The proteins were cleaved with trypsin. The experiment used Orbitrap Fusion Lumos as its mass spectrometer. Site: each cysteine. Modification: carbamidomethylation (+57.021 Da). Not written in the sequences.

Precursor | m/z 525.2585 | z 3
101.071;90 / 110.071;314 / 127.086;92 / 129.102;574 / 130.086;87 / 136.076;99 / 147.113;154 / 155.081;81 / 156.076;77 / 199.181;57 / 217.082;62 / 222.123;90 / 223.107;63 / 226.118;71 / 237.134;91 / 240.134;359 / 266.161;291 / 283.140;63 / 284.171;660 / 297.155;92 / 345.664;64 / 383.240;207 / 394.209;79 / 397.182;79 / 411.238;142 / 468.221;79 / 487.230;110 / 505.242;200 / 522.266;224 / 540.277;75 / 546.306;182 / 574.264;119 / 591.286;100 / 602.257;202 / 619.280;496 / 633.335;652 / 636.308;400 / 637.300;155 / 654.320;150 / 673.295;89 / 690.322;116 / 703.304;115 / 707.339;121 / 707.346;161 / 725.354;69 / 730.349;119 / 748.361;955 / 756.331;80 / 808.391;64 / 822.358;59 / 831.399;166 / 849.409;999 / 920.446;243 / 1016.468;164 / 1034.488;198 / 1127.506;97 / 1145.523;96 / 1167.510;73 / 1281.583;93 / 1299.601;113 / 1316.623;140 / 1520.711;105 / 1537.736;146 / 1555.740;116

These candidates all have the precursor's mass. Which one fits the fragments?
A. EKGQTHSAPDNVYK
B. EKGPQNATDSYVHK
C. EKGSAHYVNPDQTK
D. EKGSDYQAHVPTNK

Candidate B, EKGPQNATDSYVHK. Count of matched b and y ions: 2 for A, 13 for B, 2 for C and 2 for D.

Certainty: almost certain, 99%
Assigned peaks:
y7: 849.41
y6: 748.36
y2: 284.17
y5: 633.34
y1-H2O: 129.10
b6-H2O: 636.31
b2-H2O: 240.13
imm. H: 110.07
y2-H2O: 266.16
y8: 920.45
b5-H2O: 522.27
y3: 383.24
y9: 1034.49
y4: 546.31
y7-H2O: 831.40
b7-H2O: 707.35
y1: 147.11
b6: 654.32
y12: 1316.62
y6-H2O: 730.35
y12-NH3: 1299.60
internal SYVH: 487.23
imm. Y: 136.08
y10-NH3: 1145.52
b3-H2O: 297.16
internal GP-CO: 127.09
internal VH: 237.13
imm. Q: 101.07
y1-NH3: 130.09
internal GP: 155.08
b4-H2O: 394.21
internal GPQN: 397.18
b5: 540.28
internal PQ: 226.12
b7: 725.35
b8-H2O: 808.39
internal GPQ: 283.14
internal TD: 217.08